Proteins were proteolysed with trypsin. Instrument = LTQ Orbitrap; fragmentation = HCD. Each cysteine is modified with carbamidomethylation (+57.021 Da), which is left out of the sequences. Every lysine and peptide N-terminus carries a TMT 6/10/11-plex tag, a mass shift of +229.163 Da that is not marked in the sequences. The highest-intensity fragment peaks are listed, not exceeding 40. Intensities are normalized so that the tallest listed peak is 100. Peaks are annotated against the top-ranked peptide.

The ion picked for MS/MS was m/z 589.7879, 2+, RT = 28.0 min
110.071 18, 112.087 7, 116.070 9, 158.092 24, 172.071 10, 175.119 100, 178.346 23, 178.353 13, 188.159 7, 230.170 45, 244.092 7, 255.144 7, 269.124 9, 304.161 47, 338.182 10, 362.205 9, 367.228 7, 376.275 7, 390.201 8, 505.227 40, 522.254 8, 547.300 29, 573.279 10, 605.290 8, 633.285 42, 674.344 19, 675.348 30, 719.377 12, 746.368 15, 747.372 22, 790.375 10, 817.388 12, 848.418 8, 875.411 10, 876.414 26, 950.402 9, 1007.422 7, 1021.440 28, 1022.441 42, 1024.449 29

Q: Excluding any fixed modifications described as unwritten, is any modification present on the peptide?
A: No.

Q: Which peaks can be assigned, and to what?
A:
ion	m/z
y1	175.12
y2	304.16
y5	674.34
b1	390.20
b2	505.23
b3	633.29
b4	746.37
b5	875.41
y1-NH3	158.09
a1	362.21
a3	605.29
DQ internal	244.09
immonium R-NH3	112.09
cleaved tag	230.17

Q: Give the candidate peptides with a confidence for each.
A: CDQLEER (99%)

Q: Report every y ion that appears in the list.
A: y1, y2 and y5.

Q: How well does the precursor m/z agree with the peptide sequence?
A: Calculated m/z: 589.7873; error: +1.0 ppm.